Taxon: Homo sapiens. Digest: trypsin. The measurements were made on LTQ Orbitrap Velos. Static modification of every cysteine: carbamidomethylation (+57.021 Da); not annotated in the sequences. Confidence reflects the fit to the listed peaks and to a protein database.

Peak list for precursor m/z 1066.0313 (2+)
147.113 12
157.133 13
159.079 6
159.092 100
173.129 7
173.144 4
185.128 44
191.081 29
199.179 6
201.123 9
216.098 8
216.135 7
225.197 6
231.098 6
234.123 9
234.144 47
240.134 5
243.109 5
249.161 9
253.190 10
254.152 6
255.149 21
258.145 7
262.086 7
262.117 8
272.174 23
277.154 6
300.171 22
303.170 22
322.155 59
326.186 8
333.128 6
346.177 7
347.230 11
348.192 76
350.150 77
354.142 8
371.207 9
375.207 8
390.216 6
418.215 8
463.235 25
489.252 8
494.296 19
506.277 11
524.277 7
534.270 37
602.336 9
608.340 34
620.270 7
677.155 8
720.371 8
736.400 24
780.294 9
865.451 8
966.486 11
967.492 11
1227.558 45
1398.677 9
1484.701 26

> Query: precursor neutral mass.
Result 2130.048 Da; calc: (m/z − 1.00728) × 2.

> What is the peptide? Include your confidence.
1) ALYWLSGLTCTEQNFISK - 0.99

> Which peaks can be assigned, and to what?
147.11 is y(1); 234.14 is y(2); 347.23 is y(3); 494.30 is y(4); 608.34 is y(5); 736.40 is y(6); 966.49 is y(8); 1227.56 is y(10); 1484.70 is y(13); 185.13 is b(2); 348.19 is b(3); 534.27 is b(4); 216.14 is y(2)-H2O; 157.13 is a(2); 506.28 is a(4); 173.13 is int. LS-CO; 201.12 is int. LS; 231.10 is int. TE; 234.12 is int. NF-CO; 240.13 is int. LSG-H2O; 243.11 is int. QN; 249.16 is int. LY-CO; 258.15 is int. LSG; 262.09 is int. TC; 262.12 is int. NF; 272.17 is int. WL-CO; 277.15 is int. LY; 300.17 is int. WL; 322.16 is int. YW-CO; 350.15 is int. YW; 463.24 is int. LYW; 159.09 is imm. W; 967.49 is y(8) 13C

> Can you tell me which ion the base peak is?
That's imm. W at m/z 159.092, in other words the immonium ion of tryptophan.